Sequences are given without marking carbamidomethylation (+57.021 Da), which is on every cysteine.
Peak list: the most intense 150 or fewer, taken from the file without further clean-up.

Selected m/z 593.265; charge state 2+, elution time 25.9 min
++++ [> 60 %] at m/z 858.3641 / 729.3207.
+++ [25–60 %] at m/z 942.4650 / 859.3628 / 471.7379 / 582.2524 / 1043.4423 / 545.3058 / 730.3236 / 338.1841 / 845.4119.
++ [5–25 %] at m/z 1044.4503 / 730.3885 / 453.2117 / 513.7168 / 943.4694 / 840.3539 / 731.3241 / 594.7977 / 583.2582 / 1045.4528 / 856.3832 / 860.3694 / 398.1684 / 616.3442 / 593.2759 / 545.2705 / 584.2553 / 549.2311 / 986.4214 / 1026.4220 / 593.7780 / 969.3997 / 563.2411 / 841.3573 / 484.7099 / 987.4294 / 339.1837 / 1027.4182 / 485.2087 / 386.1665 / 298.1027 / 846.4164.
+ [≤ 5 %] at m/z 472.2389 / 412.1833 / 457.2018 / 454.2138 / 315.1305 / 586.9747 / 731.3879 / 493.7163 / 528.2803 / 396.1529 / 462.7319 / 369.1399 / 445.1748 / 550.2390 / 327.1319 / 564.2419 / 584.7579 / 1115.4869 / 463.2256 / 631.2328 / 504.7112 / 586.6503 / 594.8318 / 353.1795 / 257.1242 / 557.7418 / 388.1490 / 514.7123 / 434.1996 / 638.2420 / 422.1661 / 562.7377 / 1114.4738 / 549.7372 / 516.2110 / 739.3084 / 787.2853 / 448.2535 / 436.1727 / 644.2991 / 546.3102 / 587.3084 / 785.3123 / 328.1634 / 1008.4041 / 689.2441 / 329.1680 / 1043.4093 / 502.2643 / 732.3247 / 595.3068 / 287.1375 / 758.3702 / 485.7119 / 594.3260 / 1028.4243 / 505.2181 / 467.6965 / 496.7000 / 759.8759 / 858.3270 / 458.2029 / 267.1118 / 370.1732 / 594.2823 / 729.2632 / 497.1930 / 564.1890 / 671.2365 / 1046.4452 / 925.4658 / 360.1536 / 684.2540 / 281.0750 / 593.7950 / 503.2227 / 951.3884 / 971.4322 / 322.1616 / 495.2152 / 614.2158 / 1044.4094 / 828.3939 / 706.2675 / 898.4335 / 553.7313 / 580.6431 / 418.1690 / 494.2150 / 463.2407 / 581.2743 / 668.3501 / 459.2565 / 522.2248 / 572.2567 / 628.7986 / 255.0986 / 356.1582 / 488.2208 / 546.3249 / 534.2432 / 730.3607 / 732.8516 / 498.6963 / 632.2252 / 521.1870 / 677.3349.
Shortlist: {"AAGQEFEDYR": "99%"}
Mods: none; Elemental formula: C51H72N14O19; Calculated monoisotopic mass: 1184.5098 Da; Cleavages seen: 8 of 9; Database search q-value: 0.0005; Measured neutral mass: 1184.515 Da
Identified fragments:
y2+: 338.1841
y3+: 453.2117
y4+: 582.2524
y5+: 729.3207
y6+: 858.3641
y7+: 986.4214
y7++: 493.7163
y8+: 1043.4423
y8++: 522.2248
y9+: 1114.4738
y9++: 557.7418
b4+: 328.1634
b5+: 457.2018
y4-H2O+: 564.2419
y5-H2O++: 356.1582
y6-H2O+: 840.3539
y7-NH3+: 969.3997
y7-H2O++: 484.7099
y8-NH3+: 1026.4220
y8-NH3++: 513.7168
y9-NH3++: 549.2311
int AGQ: 257.1242
int GQE: 315.1305
int AGQE: 386.1665
int EFED: 521.1870
y3+ M+1: 454.2138
b5+ M+1: 458.2029
y7-H2O++ M+1: 485.2087
y7-H2O++ M+2: 485.7119
y7++ M+1: 494.2150
y9-NH3++ M+1: 549.7372
y9-NH3++ M+2: 550.2390
y4+ M+1: 583.2582
y5+ M+1: 730.3236
y5+ M+2: 731.3241
y5+ M+3: 732.3247
y6-H2O+ M+1: 841.3573
y6+ M+1: 859.3628
y6+ M+2: 860.3694
y7+ M+1: 987.4294
y8-NH3+ M+1: 1027.4182
y8-NH3+ M+2: 1028.4243
y8+ M+1: 1044.4503
y8+ M+2: 1045.4528
y9+ M+1: 1115.4869

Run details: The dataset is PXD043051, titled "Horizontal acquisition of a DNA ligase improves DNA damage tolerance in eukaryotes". Source organism: Adineta vaga. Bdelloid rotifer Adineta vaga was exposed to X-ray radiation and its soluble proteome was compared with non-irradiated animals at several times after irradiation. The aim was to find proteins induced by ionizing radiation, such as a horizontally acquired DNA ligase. Experimental condition: material: whole animal soluble protein extract. Digestion was done with trypsin. Run on timsTOF Pro.